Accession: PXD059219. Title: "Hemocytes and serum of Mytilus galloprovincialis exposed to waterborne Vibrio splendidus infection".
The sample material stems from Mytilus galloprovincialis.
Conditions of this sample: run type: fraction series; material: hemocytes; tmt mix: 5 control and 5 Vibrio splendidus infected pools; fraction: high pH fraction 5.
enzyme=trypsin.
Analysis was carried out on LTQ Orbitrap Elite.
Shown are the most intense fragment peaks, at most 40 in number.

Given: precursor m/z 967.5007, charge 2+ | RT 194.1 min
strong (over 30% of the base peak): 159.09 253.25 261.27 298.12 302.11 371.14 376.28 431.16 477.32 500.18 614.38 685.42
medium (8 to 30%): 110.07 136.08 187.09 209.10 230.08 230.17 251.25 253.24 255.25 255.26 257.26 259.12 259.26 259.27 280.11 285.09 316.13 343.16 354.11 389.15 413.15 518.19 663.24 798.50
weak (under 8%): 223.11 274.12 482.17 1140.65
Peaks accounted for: {"376.28": "y1", "477.32": "y2", "614.38": "y3", "685.42": "y4", "798.50": "y5", "1140.65": "y8", "316.13": "b2", "431.16": "b3", "518.19": "b4", "298.12": "b2-H2O", "413.15": "b3-H2O", "500.18": "b4-H2O", "663.24": "b5-H2O", "209.10": "int(AH)", "230.08": "int(DN)", "274.12": "int(WD-CO)", "302.11": "int(WD)", "343.16": "int(IDN)", "371.14": "int(WDS-H2O)", "389.15": "int(WDS)", "110.07": "imm. H", "136.08": "imm. Y", "159.09": "imm. W", "230.17": "cleaved tag"}
Potential peptides: {"[+42.0106]-SWDSYIDNLIAHTK[+229.1629]": 0.99}
Mods: acetylation on the N-terminus and a TMT 6/10/11-plex tag on K14
Chemical formula: C85[13C]4H133N20[15N]O27
Calculated mass: 1932.9784 Da
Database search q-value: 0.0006
Source protein: Profilin (MGAL_10B041021, A0A8B6FT25)
Location: 2-15
Species: Mytilus galloprovincialis
Neutral mass: 1932.987 Da
Order not shown by the fragments: S1-W2, Y5-I6, D7-L9